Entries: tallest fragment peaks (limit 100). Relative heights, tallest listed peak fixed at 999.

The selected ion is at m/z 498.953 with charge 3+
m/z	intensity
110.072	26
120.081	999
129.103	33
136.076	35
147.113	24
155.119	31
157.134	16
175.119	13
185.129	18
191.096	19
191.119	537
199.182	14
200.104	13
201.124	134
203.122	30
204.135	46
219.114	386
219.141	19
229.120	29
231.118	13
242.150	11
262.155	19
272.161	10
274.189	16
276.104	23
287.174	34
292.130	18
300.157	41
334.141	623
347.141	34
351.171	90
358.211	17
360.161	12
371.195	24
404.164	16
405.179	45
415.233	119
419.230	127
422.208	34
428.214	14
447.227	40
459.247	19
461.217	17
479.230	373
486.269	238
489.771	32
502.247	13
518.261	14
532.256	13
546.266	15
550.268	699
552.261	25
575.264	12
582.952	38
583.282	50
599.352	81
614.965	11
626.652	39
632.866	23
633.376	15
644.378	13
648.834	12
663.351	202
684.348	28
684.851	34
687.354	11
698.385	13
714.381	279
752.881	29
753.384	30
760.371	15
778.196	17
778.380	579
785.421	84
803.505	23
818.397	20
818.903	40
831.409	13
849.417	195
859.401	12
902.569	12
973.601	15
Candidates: {"VMYQAVETGLKKK": "90%"}
Modified residues: none
Monoisotopic mass: 1493.8276 Da
Backbone bonds with an ion: 6 of 12
Protein's organism: Acididesulfobacillus acetoxydans
Precursor neutral mass: 1493.837 Da
Fragment ions: 147.113: y1; 803.505: y7; 902.569: y8; 973.601: y9; 632.866: y11^2; 698.385: y12^2; 231.118: b2; 129.103: y1-H2O; 575.264: b5-H2O; 203.122: a2; 136.076: imm Y
Likely co-fragmented peptide: FADIAGAM[+15.9949]GK (2+), giving 204.135: y2; 219.114: b2; 334.141: b3; 351.171: y3; 422.208: y4; 447.227: b4; 479.230: y5; 518.261: b5; 550.268: y6; 663.351: y7; 778.380: y8; 849.417: y9

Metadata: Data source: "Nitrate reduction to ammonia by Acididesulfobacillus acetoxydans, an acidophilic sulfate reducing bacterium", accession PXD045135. Sample source (organism): Acididesulfobacillus acetoxydans. Experimental condition: strain: DSM 29876; material: cells; medium: anoxic basal medium with glycerol and yeast extract; time: mid-exponential phase; treatment: sulfate as electron acceptor (20 mM sulfate). Proteolytic enzyme: trypsin. Acquisition details: instrument Orbitrap Exploris 480, fragmentation HCD.